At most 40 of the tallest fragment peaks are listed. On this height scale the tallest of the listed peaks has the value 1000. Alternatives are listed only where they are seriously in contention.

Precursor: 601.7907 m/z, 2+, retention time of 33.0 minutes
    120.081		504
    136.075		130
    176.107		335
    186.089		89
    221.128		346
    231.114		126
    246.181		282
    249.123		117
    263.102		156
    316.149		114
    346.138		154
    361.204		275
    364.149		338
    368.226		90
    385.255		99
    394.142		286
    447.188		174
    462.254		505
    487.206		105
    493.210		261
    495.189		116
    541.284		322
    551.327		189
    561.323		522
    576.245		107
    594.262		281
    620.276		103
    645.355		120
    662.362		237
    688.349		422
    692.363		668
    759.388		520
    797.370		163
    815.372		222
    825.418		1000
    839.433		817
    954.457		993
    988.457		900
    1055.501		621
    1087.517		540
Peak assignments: y2 +VK = 246.181 | y3 +D = 361.204 | y4 +T = 462.254 | y5 +V = 561.323 | y6 +M = 692.363 | y7 +F = 839.433 | y8 +D = 954.457 | y9 +T = 1055.501 | b2 +FT = 249.123 | b3 +D = 364.149 | b2-H2O = 231.114 | b3-H2O = 346.138 | b4-H2O = 493.210 | a2 = 221.128 | int DF = 263.102 | int VTD = 316.149 | int DFM = 394.142 | int MVTD = 447.188 | int TDFM = 495.189 | imm. F = 120.081
Peptide: FTDFMVTDVK
Probability correct: 99%
Alternatives: none found
Chemical formula: C55H83N11O17S
Theoretical neutral mass: 1201.5689 Da
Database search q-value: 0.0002
Protein match: glycine--tRNA ligase (PPAR00522_LOCUS5943, A0A7S0YAM2)
Protein positions: 154-163
Observed mass: 1201.567 Da
Residues the ladder does not order: V9-K10

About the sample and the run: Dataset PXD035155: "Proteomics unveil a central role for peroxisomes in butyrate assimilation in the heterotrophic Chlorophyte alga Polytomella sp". Sample from Polytomella sp. SAG 198.80. The proteins had been digested by trypsin. Mass spectrometer: Q Exactive HF.